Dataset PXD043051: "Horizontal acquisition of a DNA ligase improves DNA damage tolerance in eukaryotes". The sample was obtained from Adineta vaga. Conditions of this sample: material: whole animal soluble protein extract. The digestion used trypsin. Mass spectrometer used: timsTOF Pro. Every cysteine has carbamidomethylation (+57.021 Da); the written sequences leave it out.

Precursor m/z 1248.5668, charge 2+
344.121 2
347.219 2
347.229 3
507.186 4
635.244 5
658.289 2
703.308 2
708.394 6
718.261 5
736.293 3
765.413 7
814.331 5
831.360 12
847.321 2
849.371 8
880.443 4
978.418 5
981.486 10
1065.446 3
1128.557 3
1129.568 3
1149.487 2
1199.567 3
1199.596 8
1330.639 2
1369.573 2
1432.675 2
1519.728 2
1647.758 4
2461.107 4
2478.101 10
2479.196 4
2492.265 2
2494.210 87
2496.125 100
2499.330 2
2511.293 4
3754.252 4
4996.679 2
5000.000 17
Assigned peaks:
347.23	y3
708.39	y6
765.41	y7
880.44	y8
981.49	y9
1128.56	y10
1199.60	y11
1330.64	y12
1647.76	y15
344.12	b3
507.19	b4
635.24	b5
736.29	b6
849.37	b7
978.42	b8
1065.45	b9
831.36	b7-H2O
2496.13	p
1129.57	y10 13C
ID: NNDYQTIESTMAFTDGPTYSLK
Conf.: high, 99%
Competing matches: none found
Mods: none
Calculated mass: 2495.1162 Da
Mass error: +1.1 ppm
Explained intensity: 54%
Observed mass: 2495.119 Da